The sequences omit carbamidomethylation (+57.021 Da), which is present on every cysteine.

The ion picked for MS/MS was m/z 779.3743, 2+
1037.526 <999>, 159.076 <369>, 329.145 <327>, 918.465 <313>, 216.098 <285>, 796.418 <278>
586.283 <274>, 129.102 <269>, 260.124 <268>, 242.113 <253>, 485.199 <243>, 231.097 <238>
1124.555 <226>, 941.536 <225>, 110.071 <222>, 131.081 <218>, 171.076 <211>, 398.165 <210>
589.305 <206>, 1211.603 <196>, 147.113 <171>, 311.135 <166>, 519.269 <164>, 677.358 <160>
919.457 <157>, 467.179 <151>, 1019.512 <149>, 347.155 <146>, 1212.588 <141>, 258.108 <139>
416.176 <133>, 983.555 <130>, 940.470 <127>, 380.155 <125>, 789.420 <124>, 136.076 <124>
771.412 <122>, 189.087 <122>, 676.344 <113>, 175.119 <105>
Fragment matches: 110.071 -> Imm-H | 131.081 -> a2 | 159.076 -> b2 | 171.076 -> TS-H2O internal | 189.087 -> TS internal | 231.097 -> y2-H2O | 242.113 -> b3-H2O | 260.124 -> b3 | 329.145 -> b4-H2O | 347.155 -> b4 | 416.176 -> b5-H2O | 519.269 -> y10(2+) | 586.283 -> y5 | 589.305 -> PGSPLH internal | 677.358 -> PLHSLE internal | 796.418 -> y7 | 940.470 -> y9 | 1019.512 -> y10-H2O | 1037.526 -> y10 | 1124.555 -> y11 | 1211.603 -> y12
Best candidate: SATSSSPGSPLHSLET
Probability correct: 65%
Also possible: SATSSSPGSPIHSLET (30%)
Precursor neutral mass: 1556.734 Da

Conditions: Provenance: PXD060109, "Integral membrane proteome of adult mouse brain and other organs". This sample is of Mus musculus origin. The digestion used trypsin.